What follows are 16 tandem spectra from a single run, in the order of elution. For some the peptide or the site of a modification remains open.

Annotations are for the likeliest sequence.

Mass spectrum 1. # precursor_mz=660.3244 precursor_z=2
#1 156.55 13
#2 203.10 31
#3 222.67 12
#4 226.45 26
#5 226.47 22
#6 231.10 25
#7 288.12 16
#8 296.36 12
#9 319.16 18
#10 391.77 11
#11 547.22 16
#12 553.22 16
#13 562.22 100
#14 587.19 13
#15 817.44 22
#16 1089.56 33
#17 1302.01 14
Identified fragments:
* 319.16 = y3 +DGK
* 817.44 = y9
* 1089.56 = y12 +GSQ
* 231.10 = b2 +TE
* 288.12 = b3 +G
* 203.10 = a2
Assignment: TEGSQGSGVVVDGK [strong]
Order taken from the database: T1-E2, S4-Q5, G6-V11, D12-K14

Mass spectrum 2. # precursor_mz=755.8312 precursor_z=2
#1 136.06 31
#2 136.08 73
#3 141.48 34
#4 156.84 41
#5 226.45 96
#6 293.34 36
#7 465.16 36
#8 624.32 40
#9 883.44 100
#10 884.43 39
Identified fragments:
* 624.32 = y6
* 883.44 = y9 +STA
* 465.16 = b4
* 136.08 = Y immonium
Assignment: DEYGYSTASGHAPR [weak]

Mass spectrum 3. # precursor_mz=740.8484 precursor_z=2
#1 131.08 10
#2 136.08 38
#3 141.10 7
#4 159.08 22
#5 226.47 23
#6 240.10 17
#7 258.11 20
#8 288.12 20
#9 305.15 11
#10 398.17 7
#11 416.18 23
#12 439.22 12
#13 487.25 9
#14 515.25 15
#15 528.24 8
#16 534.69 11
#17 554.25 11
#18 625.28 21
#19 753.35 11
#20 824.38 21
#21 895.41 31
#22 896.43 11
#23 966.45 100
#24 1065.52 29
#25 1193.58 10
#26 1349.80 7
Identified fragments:
* 439.22 = y3 +YEK
* 554.25 = y4 +D
* 625.28 = y5 +A
* 753.35 = y6 +Q
* 824.38 = y7 +A
* 895.41 = y8 +A
* 966.45 = y9 +A
* 1065.52 = y10 +V
* 1193.58 = y11 +Q
* 159.08 = b2 +SA
* 288.12 = b3 +E
* 416.18 = b4 +Q
* 515.25 = b5 +V
* 398.17 = b4-H2O
* 131.08 = a2
* 487.25 = a5
* 240.10 = int EQ-H2O
* 258.11 = int EQ
* 136.08 = Y immonium
Assignment: SAEQVAAAQADYEK [very strong]
Order taken from the database: S1-A2, Y12-K14

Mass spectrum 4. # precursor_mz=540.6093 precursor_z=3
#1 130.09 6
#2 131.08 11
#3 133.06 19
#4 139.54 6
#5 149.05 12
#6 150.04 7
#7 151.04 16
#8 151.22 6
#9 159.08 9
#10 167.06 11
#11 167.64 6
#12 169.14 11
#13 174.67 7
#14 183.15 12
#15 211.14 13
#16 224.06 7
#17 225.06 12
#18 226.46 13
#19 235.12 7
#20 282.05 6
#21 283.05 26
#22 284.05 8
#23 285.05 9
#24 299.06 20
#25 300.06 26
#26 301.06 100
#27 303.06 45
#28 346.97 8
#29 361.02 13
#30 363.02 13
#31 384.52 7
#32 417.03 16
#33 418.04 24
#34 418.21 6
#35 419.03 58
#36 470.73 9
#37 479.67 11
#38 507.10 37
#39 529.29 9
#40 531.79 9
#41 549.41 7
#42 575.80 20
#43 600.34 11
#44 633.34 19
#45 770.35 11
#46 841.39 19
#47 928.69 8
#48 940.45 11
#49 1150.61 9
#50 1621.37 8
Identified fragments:
* 770.35 = y7
* 841.39 = y8 +A
* 940.45 = y9 +V
* 470.73 = y9++
* 1150.61 = y11 +PI
* 575.80 = y11++
* 159.08 = b2 +TG
* 131.08 = a2
Assignment: TGDPVPIVAADGSQHR [strong]
Order taken from the database: T1-G2, D3-V5, P6-I7, A10-R16

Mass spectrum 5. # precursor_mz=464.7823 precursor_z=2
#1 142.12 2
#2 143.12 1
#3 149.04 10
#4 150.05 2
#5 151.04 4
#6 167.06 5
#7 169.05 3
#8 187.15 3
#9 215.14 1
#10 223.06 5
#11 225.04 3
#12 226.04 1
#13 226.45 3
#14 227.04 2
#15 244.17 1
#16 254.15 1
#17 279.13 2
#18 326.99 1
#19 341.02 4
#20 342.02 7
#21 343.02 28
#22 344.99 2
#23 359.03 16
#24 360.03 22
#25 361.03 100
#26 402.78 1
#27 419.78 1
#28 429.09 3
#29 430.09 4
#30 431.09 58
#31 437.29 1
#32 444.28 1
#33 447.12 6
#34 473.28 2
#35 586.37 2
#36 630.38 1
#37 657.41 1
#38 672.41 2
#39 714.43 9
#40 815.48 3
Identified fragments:
* 473.28 = y4
* 586.37 = y5 +L
* 657.41 = y6 +A
* 714.43 = y7 +G
* 815.48 = y8 +T
* 215.14 = b2 +LT
* 254.15 = b3-H2O
* 187.15 = a2
* 244.17 = a3
Assignment: LTGALQGLR [strong]
Order taken from the database: Q6-R9

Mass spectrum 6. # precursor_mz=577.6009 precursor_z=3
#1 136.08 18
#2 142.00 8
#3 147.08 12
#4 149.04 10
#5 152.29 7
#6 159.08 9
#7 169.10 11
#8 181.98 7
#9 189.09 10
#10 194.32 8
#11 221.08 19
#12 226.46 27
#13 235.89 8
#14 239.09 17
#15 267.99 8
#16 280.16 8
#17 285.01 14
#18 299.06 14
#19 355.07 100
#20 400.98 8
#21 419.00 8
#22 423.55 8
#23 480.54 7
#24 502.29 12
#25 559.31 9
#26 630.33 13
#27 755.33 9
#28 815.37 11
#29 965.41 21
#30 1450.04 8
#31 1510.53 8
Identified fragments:
* 502.29 = y4
* 559.31 = y5 +G
* 280.16 = y5++
* 630.33 = y6 +A
* 815.37 = y15++
* 159.08 = b2 +TG
Assignment: TGDEIHTSMEAGPMVR [strong]
Order taken from the database: D3-E10, P13-R16

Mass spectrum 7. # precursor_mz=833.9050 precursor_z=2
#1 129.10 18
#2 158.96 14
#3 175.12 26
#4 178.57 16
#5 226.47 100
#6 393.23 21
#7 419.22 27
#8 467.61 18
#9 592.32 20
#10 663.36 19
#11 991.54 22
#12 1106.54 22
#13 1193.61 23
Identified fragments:
* 175.12 = y1 +R
* 393.23 = y3 +FA
* 592.32 = y5 +AQ
* 663.36 = y6 +A
* 991.54 = y10
* 1106.54 = y11 +D
* 1193.61 = y12 +S
Assignment: LTGSDSDGGTIAAQFAR [strong]
Order taken from the database: L1-D5, G8-I11, A13-Q14, F15-A16

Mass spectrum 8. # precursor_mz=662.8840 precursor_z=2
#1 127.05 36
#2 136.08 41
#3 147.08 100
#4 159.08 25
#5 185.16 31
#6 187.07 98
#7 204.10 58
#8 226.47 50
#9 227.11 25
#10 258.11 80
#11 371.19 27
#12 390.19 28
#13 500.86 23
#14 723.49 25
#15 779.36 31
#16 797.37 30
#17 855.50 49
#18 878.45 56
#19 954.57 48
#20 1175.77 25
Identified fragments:
* 855.50 = y8
* 954.57 = y9 +V
* 187.07 = b2 +DA
* 258.11 = b3 +A
* 371.19 = b4 +L
* 159.08 = a2
Assignment: DAALVGLRPDGIK [strong]
Order taken from the database: D1-A2, G6-K13

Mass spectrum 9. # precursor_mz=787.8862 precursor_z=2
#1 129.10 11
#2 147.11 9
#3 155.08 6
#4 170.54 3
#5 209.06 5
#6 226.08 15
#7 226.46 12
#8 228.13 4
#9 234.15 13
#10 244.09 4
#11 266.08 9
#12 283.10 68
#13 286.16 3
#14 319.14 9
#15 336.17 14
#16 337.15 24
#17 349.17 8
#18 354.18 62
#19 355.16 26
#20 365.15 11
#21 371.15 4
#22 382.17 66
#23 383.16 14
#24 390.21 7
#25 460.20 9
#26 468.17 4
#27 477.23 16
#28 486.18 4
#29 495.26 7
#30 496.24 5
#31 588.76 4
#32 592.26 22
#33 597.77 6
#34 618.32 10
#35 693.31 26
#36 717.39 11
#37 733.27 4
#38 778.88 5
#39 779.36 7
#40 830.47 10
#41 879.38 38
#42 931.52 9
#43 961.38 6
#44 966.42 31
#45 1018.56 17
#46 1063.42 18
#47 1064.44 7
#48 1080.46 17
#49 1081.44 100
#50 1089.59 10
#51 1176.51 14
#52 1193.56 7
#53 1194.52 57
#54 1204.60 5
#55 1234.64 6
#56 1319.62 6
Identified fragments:
* 390.21 = y4
* 618.32 = y6 +LD
* 717.39 = y7 +V
* 830.47 = y8 +L
* 931.52 = y9 +T
* 1018.56 = y10 +S
* 1089.59 = y11 +A
* 1204.60 = y12 +D
* 155.08 = b2 +GP
* 486.18 = b5 +TDD
* 468.17 = b5-H2O
* 228.13 = a3
* 778.88 = precursor-H2O++
Assignment: GPTDDASTLVLDSGAR [strong]
Order taken from the database: G1-P2, T3-D4, L11-D12, S13-R16

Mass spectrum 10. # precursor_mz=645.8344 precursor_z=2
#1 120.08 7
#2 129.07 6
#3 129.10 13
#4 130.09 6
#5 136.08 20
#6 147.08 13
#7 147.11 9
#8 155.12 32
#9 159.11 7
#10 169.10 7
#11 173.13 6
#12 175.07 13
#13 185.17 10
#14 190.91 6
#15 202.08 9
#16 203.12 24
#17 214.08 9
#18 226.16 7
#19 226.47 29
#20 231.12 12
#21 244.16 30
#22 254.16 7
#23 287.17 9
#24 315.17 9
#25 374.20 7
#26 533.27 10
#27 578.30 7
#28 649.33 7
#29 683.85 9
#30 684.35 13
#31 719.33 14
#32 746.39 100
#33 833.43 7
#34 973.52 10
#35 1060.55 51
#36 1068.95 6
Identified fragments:
* 578.30 = y6
* 649.33 = y7 +A
* 746.39 = y8 +P
* 973.52 = y11 +GGL
* 1060.55 = y12 +S
* 231.12 = b2 +VM
* 203.12 = a2
* 169.10 = int PA
* 202.08 = int SGG
* 315.17 = int SGGL
* 120.08 = F immonium
Assignment: VMSGGLPAAAFGGR [strong]
Order taken from the database: V1-M2, G4-L6, A9-R14

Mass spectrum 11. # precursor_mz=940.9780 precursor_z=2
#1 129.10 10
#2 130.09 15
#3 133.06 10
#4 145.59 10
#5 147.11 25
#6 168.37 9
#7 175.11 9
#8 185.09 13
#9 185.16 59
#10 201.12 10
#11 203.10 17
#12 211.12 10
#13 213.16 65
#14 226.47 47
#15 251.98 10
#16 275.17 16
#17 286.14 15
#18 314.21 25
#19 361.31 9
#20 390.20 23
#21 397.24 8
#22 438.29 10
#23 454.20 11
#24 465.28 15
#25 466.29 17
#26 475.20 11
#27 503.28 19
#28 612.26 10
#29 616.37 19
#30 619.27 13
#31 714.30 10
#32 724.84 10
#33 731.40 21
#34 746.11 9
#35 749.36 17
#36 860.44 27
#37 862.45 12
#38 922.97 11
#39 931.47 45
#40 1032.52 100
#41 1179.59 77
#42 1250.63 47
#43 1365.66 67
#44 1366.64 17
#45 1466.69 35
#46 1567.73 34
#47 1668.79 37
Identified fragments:
* 147.11 = y1 +K
* 275.17 = y3 +GA
* 390.20 = y4 +D
* 503.28 = y5 +L
* 616.37 = y6 +L
* 731.40 = y7 +D
* 860.44 = y8 +E
* 931.47 = y9 +A
* 1032.52 = y10 +T
* 1179.59 = y11 +F
* 1250.63 = y12 +A
* 1365.66 = y13 +D
* 1466.69 = y14 +T
* 1567.73 = y15 +T
* 1668.79 = y16 +T
* 213.16 = b2 +LV
* 314.21 = b3 +T
* 129.10 = y1-H2O
* 130.09 = y1-NH3
* 201.12 = y2-NH3
* 724.84 = y14-H2O++
* 397.24 = b4-H2O
* 185.16 = a2
* 175.11 = int TT-CO
* 185.09 = int TT-H2O
* 203.10 = int TT
* 286.14 = int LDG
Assignment: LVTTTDAFTAEDLLDGAK [very strong]
Order taken from the database: L1-V2, G16-A17

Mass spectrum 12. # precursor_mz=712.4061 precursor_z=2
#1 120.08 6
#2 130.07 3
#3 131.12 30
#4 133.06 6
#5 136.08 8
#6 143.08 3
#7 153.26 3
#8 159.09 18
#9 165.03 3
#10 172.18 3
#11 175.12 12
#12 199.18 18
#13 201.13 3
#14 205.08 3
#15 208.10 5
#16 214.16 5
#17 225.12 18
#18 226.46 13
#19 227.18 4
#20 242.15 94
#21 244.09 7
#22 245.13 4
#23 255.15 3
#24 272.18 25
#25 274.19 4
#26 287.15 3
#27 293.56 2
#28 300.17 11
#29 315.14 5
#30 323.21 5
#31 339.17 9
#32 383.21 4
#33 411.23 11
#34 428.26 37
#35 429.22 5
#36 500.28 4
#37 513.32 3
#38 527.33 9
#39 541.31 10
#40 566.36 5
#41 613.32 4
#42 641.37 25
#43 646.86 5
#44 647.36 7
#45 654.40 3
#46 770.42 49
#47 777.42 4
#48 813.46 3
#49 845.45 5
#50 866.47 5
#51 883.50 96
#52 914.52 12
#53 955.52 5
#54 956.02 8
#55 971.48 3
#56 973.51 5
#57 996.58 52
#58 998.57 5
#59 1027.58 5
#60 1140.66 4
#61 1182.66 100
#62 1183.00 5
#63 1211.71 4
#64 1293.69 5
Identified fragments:
* 175.12 = y1 +R
* 274.19 = y2 +V
* 428.26 = y4 +PG
* 527.33 = y5 +V
* 641.37 = y6 +N
* 770.42 = y7 +E
* 883.50 = y8 +L
* 996.58 = y9 +I
* 1182.66 = y10 +W
* 242.15 = b2 +IQ
* 541.31 = b4 +WI
* 654.40 = b5 +L
* 411.23 = y4-NH3
* 866.47 = y8-NH3
* 1293.69 = y11-NH3
* 646.86 = y11-H2O++
* 225.12 = b2-NH3
* 214.16 = a2
* 513.32 = a4
* 199.18 = int IL-CO
* 227.18 = int IL
* 244.09 = int EN
* 272.18 = int WI-CO
* 287.15 = int QW-CO
* 300.17 = int WI
* 315.14 = int QW
* 159.09 = W immonium
* 647.36 = y11-H2O++ isotope
Assignment: IQWILENVPGVR [very strong]
Order taken from the database: I1-Q2, P9-G10

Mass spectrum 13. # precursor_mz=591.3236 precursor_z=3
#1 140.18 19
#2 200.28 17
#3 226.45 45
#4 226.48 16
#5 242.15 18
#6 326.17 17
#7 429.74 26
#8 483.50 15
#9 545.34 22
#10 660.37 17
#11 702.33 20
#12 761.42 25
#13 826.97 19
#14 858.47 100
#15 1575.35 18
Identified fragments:
* 545.34 = y5
* 660.37 = y6 +D
* 761.42 = y7 +T
* 858.47 = y8 +P
* 429.74 = y8++
* 242.15 = b2 +IQ
* 326.17 = int PDL
Assignment: IQFTPDLVPTDIVGTR [strong]
Order taken from the database: I1-Q2, F3-V8, I12-R16

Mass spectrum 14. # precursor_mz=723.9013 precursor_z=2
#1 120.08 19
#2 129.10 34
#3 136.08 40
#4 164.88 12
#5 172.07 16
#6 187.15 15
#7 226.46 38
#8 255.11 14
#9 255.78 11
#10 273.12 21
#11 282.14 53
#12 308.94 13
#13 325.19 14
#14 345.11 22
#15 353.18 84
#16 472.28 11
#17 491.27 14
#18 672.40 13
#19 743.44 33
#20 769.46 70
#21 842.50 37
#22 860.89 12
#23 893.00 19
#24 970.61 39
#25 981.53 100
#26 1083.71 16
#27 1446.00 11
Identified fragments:
* 672.40 = y6
* 769.46 = y7 +P
* 981.53 = y9 +PD
* 491.27 = y9++
* 282.14 = b3 +[-17.0265]-QVA
* 353.18 = b4 +A
* 325.19 = a4
Assignment: [-17.0265]-QVAALPDPVGEVLR [strong]
Order taken from the database: Q1-A3, P6-D7, V9-R14

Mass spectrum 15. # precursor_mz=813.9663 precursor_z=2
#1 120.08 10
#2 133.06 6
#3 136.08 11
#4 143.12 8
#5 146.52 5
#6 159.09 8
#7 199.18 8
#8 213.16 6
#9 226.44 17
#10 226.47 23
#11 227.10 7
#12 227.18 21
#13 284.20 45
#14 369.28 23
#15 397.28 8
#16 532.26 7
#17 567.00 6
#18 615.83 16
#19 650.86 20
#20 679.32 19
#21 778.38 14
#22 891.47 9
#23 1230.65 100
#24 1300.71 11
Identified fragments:
* 679.32 = y6
* 778.38 = y7 +V
* 891.47 = y8 +L
* 1230.65 = y11 +PEL
* 615.83 = y11++
* 227.18 = b2 +IL
* 284.20 = b3 +G
* 397.28 = b4 +I
* 199.18 = a2
* 369.28 = a4
* 213.16 = int LV
* 227.10 = int PE
Assignment: ILGIPELLVSGTC[+57.0215]VR [strong]
Order taken from the database: P5-L7, S10-R15

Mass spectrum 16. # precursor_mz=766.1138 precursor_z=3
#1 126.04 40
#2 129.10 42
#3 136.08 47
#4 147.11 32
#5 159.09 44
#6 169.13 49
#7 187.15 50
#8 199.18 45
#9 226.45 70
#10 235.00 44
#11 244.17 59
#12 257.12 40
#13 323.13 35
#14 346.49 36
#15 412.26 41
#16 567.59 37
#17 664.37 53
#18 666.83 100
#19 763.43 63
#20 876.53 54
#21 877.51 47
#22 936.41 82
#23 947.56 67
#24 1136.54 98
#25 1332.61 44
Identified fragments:
* 147.11 = y1 +K
* 244.17 = y2 +P
* 664.37 = y6
* 763.43 = y7 +V
* 947.56 = y9 +AL
* 412.26 = b4
* 129.10 = y1-H2O
* 199.18 = a2
Assignment: LLQGVGAAIASPTGLALVATTFPK [strong]
Order taken from the database: L1-G4, V5-L15, A16-L17, A19-F22

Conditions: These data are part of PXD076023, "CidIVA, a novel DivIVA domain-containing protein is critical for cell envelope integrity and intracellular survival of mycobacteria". Conditions of this sample: organism: Mycobacterium smegmatis; material: cell lysate immunoprecipitate; treatment: anti-FLAG pull-down; time: 12 h growth. Cleaved with trypsin. Instrument = orbitrap; fragmentation = HCD.